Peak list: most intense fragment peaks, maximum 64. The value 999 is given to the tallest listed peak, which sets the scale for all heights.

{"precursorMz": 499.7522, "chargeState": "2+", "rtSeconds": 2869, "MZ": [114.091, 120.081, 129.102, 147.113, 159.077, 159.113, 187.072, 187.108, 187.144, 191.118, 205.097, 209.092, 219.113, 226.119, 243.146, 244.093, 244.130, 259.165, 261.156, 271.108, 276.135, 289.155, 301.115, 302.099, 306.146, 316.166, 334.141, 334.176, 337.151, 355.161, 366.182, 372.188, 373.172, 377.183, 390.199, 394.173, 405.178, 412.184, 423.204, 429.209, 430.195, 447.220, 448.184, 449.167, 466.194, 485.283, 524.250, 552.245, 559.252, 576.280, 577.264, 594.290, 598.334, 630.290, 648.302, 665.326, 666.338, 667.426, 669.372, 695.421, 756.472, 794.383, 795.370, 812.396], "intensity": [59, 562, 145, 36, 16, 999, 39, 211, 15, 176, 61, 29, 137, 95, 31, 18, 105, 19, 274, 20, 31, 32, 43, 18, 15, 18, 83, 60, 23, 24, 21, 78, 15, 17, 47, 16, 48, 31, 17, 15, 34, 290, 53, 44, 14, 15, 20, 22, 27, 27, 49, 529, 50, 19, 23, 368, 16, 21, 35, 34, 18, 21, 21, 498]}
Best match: SVFAFGENK
Assignment confidence: high
Could also be: none
Modifications: none
Elemental formula: C46H67N11O14
Calculated monoisotopic mass: 997.4869 Da
Explained intensity: 87%
Bond coverage: 7 of 8
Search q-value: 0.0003
Source protein: Protein RCC2 (RCC2, Q9P258)
Position in protein: 222-230
Organism: Homo sapiens
Order not fixed by the main ion series: S1-V2
Fragment assignments: {"147.11": "y1", "261.16": "y2", "390.20": "y3", "447.22": "y4", "594.29": "y5", "665.33": "y6", "812.40": "y7", "187.11": "b2", "334.18": "b3", "129.10": "y1-H2O", "243.15": "y2-H2O", "244.13": "y2-NH3", "372.19": "y3-H2O", "373.17": "y3-NH3", "429.21": "y4-H2O", "430.20": "y4-NH3", "576.28": "y5-H2O", "577.26": "y5-NH3", "648.30": "y6-NH3", "794.38": "y7-H2O", "795.37": "y7-NH3", "316.17": "b3-H2O", "159.11": "a2", "159.08": "internal-GE-CO", "187.07": "internal-GE", "191.12": "internal-FA-CO", "205.10": "internal-FG", "219.11": "internal-FA", "244.09": "internal-EN", "276.14": "internal-AFG", "301.12": "internal-GEN", "334.14": "internal-FGE", "366.18": "internal-FAF", "405.18": "internal-AFGE", "423.20": "internal-FAFG", "448.18": "internal-FGEN", "120.08": "imm F"}

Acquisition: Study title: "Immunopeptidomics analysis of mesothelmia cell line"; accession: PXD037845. Sample organism: Homo sapiens. No enzymatic digestion preceded the measurement of these peptides. The instrument used was Orbitrap Fusion.